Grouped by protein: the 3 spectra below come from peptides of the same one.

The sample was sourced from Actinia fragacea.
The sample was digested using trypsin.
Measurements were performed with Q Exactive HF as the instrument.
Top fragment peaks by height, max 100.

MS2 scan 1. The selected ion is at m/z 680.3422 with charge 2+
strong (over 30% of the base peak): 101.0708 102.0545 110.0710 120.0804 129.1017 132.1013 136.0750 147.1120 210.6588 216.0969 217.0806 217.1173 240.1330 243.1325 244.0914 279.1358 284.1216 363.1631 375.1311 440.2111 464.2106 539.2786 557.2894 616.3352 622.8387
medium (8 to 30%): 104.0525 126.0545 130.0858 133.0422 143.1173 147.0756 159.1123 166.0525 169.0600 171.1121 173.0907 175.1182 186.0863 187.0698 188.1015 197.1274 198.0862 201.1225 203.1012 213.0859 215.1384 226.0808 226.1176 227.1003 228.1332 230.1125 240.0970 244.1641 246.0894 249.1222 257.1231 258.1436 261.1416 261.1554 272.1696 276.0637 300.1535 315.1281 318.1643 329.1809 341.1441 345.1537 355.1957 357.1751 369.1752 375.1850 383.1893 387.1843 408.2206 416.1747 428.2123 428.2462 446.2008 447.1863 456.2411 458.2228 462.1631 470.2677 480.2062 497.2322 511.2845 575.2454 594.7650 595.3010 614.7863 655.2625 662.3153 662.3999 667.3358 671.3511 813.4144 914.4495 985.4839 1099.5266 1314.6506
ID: EKEAVQQTANEL
Estimated probability: 0.99
Peak identities: 101.0708 -> imm. Q, 102.0545 -> a1+, 132.1013 -> y1+, 240.1330 -> b2-H2O+, 243.1325 -> y2-H2O+, 258.1436 -> b2+, 261.1416 -> y2+, 300.1535 -> internal EAV, 315.1281 -> internal ANE, 329.1809 -> internal KEA, 357.1751 -> y3-H2O+, 369.1752 -> b3-H2O+, 375.1850 -> y3+, 387.1843 -> b3+, 416.1747 -> internal TANE, 428.2123 -> y4-H2O+, 428.2462 -> internal KEAV, 440.2111 -> b4-H2O+, 458.2228 -> b4+, 539.2786 -> b5-H2O+, 557.2894 -> b5+, 614.7863 -> b11++, 667.3358 -> b6-H2O+, 813.4144 -> b7+, 914.4495 -> b8+, 985.4839 -> b9+, 1099.5266 -> b10+

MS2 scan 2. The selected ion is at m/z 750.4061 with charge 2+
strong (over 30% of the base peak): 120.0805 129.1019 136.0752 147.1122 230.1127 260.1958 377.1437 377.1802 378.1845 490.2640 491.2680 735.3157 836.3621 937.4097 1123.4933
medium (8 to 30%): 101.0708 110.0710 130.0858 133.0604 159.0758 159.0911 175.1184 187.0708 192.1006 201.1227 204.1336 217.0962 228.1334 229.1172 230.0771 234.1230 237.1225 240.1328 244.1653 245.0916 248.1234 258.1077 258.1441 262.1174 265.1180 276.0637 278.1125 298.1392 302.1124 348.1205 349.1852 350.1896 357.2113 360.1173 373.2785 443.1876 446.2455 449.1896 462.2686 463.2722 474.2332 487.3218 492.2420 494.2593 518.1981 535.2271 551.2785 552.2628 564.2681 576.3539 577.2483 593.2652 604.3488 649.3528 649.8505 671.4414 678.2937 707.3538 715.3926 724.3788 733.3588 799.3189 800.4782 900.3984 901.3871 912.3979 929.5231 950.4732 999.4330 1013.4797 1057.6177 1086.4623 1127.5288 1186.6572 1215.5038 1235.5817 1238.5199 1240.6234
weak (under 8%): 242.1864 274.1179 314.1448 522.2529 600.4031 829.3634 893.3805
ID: ANQEKEEAINILK
Estimated probability: 0.99
Peak identities: 101.0708 -> imm. Q, 129.1019 -> y1-H2O+, 130.0858 -> y1-NH3+, 147.1122 -> y1+, 242.1864 -> y2-H2O+, 260.1958 -> y2+, 314.1448 -> b3+, 373.2785 -> y3+, 443.1876 -> b4+, 487.3218 -> y4+, 564.2681 -> b10++, 600.4031 -> y5+, 649.3528 -> y11-NH3++, 649.8505 -> y11-NH3++ isotope, 671.4414 -> y6+, 800.4782 -> y7+, 829.3634 -> b7+, 900.3984 -> b8+, 929.5231 -> y8+, 1013.4797 -> b9+, 1057.6177 -> y9+, 1127.5288 -> b10+, 1186.6572 -> y10+, 1240.6234 -> b11+

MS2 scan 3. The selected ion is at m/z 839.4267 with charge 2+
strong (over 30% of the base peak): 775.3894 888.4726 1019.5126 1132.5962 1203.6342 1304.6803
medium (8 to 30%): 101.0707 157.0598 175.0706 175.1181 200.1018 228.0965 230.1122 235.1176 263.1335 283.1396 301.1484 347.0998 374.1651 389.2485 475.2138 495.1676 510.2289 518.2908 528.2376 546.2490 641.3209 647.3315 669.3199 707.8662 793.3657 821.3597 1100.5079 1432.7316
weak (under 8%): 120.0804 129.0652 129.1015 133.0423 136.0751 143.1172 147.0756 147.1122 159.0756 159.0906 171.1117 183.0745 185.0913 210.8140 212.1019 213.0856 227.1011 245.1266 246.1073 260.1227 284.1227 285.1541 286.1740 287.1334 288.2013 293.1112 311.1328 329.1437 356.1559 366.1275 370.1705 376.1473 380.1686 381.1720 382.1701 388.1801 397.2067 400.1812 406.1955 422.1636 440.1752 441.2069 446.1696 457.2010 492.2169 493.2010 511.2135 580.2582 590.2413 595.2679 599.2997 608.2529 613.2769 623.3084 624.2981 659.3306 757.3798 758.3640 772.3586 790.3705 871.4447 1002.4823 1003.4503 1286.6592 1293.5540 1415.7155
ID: SSAQTALMLQEETIR
Estimated probability: 0.99
Peak identities: 101.0707 -> imm. Q, 147.0756 -> a2+, 157.0598 -> b2-H2O+, 159.0756 -> internal SA, 175.0706 -> b2+, 175.1181 -> y1+, 200.1018 -> internal AQ, 212.1019 -> internal QT-H2O, 228.0965 -> b3-H2O+, 230.1122 -> internal QT, 246.1073 -> b3+, 283.1396 -> internal AQT-H2O, 286.1740 -> internal TAL, 287.1334 -> internal SAQ, 288.2013 -> y2+, 301.1484 -> internal AQT, 356.1559 -> b4-H2O+, 374.1651 -> b4+, 388.1801 -> internal SAQT, 389.2485 -> y3+, 457.2010 -> b5-H2O+, 475.2138 -> b5+, 518.2908 -> y4+, 528.2376 -> b6-H2O+, 546.2490 -> b6+, 641.3209 -> b7-H2O+, 647.3315 -> y5+, 659.3306 -> b7+, 707.8662 -> y12-H2O++, 757.3798 -> y6-H2O+, 758.3640 -> y6-NH3+, 772.3586 -> b8-H2O+, 775.3894 -> y6+, 790.3705 -> b8+, 871.4447 -> y7-NH3+, 888.4726 -> y7+, 1002.4823 -> y8-NH3+, 1019.5126 -> y8+, 1132.5962 -> y9+, 1203.6342 -> y10+, 1286.6592 -> y11-H2O+, 1304.6803 -> y11+, 1415.7155 -> y12-NH3+, 1432.7316 -> y12+

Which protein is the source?
Rootletin-like isoform X1 (LOC116290534, A0A6P8HCS5, Actinia tenebrosa).